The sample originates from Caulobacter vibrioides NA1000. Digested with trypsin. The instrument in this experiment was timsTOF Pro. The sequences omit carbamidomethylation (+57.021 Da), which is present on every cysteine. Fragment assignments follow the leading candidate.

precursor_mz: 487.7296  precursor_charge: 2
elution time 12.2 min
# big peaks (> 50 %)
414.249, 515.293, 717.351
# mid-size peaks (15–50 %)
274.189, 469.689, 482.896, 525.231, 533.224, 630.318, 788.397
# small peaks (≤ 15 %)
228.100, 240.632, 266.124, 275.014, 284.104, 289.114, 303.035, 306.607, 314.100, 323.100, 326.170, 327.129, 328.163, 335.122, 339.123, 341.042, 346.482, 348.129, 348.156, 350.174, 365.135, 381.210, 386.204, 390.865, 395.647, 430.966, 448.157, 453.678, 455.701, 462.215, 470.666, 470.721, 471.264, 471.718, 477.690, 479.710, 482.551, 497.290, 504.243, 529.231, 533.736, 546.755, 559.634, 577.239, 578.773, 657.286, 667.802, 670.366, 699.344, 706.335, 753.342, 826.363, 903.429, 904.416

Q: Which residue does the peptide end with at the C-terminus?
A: Arginine, symbol R.

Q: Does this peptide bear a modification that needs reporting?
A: Nope.

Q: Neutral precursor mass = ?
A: 973.445 Da, i.e. (m/z − 1.00728) × 2.

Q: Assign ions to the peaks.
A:
717.351,y7
414.249,y4
515.293,y5
788.397,y8
630.318,y6
327.129,b4-H2O
903.429,y9
699.344,y7-H2O
350.174,y7-H2O^2
497.290,y5-H2O

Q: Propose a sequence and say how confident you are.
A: ADASDTPAAR
Estimated probability: 0.99

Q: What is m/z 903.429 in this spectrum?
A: The ion y9 accounts for m/z 903.429: the last 9 residues (DASDTPAAR), charge 1+.

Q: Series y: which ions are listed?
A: y4, y5, y6, y7, y8 and y9.

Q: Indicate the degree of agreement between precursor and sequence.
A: The deviation from the calculated m/z of 487.7305 is -1.9 ppm.

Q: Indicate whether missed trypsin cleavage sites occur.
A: No.